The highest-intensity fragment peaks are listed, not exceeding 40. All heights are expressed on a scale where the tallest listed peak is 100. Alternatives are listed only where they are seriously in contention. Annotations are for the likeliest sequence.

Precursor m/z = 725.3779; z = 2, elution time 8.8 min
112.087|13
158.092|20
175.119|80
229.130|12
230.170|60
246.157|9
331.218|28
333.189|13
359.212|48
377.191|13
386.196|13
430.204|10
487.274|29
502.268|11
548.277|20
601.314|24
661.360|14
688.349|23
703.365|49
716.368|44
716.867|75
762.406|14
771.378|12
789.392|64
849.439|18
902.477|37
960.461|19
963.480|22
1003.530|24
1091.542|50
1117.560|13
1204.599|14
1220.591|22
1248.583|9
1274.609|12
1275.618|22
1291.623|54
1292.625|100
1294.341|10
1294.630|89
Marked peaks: 112.087 [R-NH3 immonium]; 158.092 [y1-NH3]; 175.119 [y1]; 229.130 [y2-NH3]; 230.170 [cleaved tag]; 246.157 [y2]; 331.218 [a1]; 333.189 [y3]; 359.212 [b1]; 430.204 [y4-NH3]; 487.274 [b2]; 548.277 [y5]; 601.314 [b3]; 661.360 [y6]; 688.349 [b4]; 716.368 [precursor-H2O 2+]; 716.867 [precursor-NH3 2+]; 762.406 [y7]; 771.378 [b5-H2O]; 789.392 [b5]; 849.439 [y8]; 902.477 [b6]; 963.480 [y9]; 1003.530 [b7]; 1091.542 [y10]; 1117.560 [b8]; 1204.599 [b9]; 1275.618 [b10]
Ranked matches:
1) (tmt)-EQNSTITNSAR [99%]
PTMs: a TMT 6/10/11-plex tag on the N-terminus; Molecular formula: C55[13C]4H101N18[15N]O23; Monoisotopic mass: 1448.7422 Da; Precursor error: -0.7 ppm; Bond coverage: 10 of 10; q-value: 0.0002; Protein's organism: Gallus gallus; Observed mass: 1448.741 Da

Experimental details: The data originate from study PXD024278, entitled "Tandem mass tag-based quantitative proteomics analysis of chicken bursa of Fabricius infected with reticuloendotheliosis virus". Sample source (organism): Gallus gallus. Proteins were proteolysed with trypsin. These are HCD spectra acquired on Q Exactive Plus.